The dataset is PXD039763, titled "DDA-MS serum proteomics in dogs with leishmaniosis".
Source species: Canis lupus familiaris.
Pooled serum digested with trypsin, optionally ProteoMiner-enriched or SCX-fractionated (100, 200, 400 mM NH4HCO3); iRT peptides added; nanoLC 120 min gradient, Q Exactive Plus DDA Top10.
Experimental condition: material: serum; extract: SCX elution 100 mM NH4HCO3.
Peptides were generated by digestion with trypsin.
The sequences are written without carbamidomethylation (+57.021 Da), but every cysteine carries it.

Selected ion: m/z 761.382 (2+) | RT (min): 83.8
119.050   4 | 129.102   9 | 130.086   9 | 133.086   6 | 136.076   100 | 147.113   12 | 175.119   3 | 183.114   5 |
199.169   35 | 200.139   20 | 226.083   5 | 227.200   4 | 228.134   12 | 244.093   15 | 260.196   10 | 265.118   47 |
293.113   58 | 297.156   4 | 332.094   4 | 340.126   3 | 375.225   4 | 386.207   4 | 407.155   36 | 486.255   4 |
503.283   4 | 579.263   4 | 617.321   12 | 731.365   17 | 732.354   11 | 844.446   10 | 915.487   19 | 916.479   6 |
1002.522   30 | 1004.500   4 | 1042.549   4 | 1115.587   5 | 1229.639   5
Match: YENLSAINNQDIK (confidence 99%)
PTMs: none
Intensity explained: 81%
Cleavages seen: 11 of 12
Precursor neutral mass: 1520.749 Da
Stretches of unproven order: Y1-E2
Fragment annotation: {"136.076": "imm Y", "293.113": "b2", "265.118": "a2", "407.155": "b3", "1002.522": "y9", "200.139": "internal NL-CO", "915.487": "y8", "731.365": "y6", "244.093": "internal EN", "617.321": "y5", "228.134": "internal NL", "147.113": "y1", "260.196": "y2", "844.446": "y7", "130.086": "y1-NH3", "129.102": "y1-H2O", "226.083": "internal EN-H2O", "1229.639": "y11", "1115.587": "y10", "375.225": "y3", "486.255": "y4-NH3", "503.283": "y4"}